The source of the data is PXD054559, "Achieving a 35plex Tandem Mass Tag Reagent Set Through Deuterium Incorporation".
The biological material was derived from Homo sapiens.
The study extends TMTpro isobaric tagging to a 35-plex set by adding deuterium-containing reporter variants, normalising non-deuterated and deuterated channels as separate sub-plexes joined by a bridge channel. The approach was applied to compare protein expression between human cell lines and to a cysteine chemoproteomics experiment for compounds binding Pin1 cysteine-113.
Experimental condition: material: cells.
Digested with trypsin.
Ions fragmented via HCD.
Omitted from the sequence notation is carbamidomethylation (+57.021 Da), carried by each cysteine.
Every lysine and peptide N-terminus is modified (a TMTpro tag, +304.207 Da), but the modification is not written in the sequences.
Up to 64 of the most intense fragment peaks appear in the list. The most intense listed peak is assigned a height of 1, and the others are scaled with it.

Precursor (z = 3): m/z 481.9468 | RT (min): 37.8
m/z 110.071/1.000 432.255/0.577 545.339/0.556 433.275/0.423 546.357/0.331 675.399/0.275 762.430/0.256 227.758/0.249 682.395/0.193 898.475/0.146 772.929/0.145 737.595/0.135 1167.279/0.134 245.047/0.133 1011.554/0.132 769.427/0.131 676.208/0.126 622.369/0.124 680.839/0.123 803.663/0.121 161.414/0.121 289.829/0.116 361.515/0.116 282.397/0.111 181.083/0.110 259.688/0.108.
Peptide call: QLESHLSLGR (prob. 0.99)
Mods: only the fixed ones; Matched intensity: 67%; Bond coverage: 6 of 9; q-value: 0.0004; Taxon: Homo sapiens
Explained peaks:
| m/z | ion |
|---|---|
| 432.255 | y4+ |
| 545.339 | y5+ |
| 682.395 | y6+ |
| 769.427 | y7+ |
| 898.475 | y8+ |
| 1011.554 | y9+ |
| 433.275 | b1+ |
| 546.357 | b2+ |
| 675.399 | b3+ |
| 762.430 | b4+ |
| 110.071 | H immonium |